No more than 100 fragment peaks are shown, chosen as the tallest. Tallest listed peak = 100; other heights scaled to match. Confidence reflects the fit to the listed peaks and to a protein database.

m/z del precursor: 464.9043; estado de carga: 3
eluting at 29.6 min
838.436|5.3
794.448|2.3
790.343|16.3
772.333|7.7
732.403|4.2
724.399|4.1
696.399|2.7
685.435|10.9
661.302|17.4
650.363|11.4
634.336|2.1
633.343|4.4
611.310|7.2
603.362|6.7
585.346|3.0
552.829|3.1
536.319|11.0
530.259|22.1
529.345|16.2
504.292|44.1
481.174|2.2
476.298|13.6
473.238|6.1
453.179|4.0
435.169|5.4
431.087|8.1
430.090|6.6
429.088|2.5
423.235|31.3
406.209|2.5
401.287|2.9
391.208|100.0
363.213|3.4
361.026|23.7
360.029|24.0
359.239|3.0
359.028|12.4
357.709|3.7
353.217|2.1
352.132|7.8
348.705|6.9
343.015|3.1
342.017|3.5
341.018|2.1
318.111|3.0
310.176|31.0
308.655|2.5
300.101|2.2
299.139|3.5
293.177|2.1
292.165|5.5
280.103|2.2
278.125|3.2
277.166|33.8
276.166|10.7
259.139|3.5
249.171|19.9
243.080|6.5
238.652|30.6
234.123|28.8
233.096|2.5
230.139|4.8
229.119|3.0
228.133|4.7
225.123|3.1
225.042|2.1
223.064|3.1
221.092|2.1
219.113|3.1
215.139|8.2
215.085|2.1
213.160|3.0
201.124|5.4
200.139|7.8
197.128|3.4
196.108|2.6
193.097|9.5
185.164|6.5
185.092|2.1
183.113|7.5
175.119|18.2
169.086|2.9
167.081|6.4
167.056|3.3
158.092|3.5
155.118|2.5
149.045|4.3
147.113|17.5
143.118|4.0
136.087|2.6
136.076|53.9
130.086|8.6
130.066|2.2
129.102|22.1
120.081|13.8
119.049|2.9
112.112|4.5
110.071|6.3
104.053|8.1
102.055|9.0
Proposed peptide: [Delta:H(2)C(2)]-IHNIVEMGYYK [90%]
Mods: an acetaldehyde adduct on the N-terminus
Calculated monoisotopic mass: 1391.6908 Da
Error: +0.2 ppm
Share of listed intensity explained: 55%
Backbone bonds with an ion: 9 of 10
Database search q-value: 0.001
Peak assignments: 391.21 = b3; 136.08 = imm. Y; 504.29 = b4; 277.17 = b2; 310.18 = y2; 129.10 = y1-H2O; 530.26 = y4; 249.17 = a2; 147.11 = y1; 661.30 = y5; 790.34 = y6; 476.30 = a4; 193.10 = int(GY-CO); 102.06 = imm. E; 130.09 = y1-NH3; 104.05 = imm. M; 200.14 = int(NI-CO); 352.13 = int(MGY); 772.33 = y6-H2O; 603.36 = b5; 185.16 = int(IV-CO); 110.07 = imm. H; 473.24 = y3; 292.17 = y2-H2O; 201.12 = int(VE-CO); 228.13 = int(NI); 112.11 = a1; 732.40 = b6; 363.21 = a3; 213.16 = int(IV); 585.35 = b5-H2O; 318.11 = int(EMG); 229.12 = int(VE); 196.11 = b3^2; 481.17 = int(EMGY); 300.10 = int(EMG-H2O); 221.09 = int(GY); 293.18 = b5-H2O^2

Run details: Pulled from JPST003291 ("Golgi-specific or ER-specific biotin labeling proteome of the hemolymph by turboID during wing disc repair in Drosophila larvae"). The sample under study is from Drosophila melanogaster. Recorded for this sample: material: larval hemolymph; genotype: fat body Mgat2-V5-TurboID (Golgi-targeted); treatment: wing disc ablation. The digest was prepared with trypsin. Mass spectrometer: Q Exactive. Fragmentation method: HCD.